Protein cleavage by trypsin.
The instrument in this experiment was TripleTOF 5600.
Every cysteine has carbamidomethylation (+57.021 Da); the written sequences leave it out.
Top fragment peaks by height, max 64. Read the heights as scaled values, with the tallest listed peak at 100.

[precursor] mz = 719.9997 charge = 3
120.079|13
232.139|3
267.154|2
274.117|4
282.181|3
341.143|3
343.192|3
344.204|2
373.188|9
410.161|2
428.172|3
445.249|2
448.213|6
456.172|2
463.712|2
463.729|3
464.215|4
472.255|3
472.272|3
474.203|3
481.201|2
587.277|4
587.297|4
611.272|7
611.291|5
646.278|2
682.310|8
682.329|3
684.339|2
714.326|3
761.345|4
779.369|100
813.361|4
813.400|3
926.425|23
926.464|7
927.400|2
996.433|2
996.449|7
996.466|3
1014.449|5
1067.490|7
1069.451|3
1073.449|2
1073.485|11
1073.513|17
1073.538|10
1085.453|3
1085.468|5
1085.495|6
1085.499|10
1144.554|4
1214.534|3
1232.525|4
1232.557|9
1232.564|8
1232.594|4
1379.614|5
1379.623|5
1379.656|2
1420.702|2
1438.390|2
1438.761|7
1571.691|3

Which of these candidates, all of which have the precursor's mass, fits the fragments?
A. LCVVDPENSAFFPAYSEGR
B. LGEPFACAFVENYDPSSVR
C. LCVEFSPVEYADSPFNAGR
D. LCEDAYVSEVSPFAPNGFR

A: LCVVDPENSAFFPAYSEGR.

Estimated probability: 99%
Identified fragments: {"y7": 779.37, "y8": 926.43, "y9": 1073.51, "immonium F": 120.08, "b3": 373.19, "y6": 682.31, "b11": 1232.56, "y5": 611.27, "b9-H2O": 996.45, "b10-H2O": 1067.49, "y4": 448.21, "b10": 1085.50, "b12": 1379.62, "b9": 1014.45, "y7-H2O": 761.35, "b2": 274.12, "y10": 1144.55, "b5": 587.28, "b4": 472.26, "y14": 1571.69, "b7": 813.40, "b11-H2O": 1214.53, "y2": 232.14, "y8^2": 463.73, "internal-CVVD": 474.20, "internal-PENS": 428.17, "internal-PEN": 341.14, "precursor-NH3^3": 714.33, "internal-PENSAF": 646.28, "b8": 927.40, "internal-DPEN": 456.17, "b6": 684.34}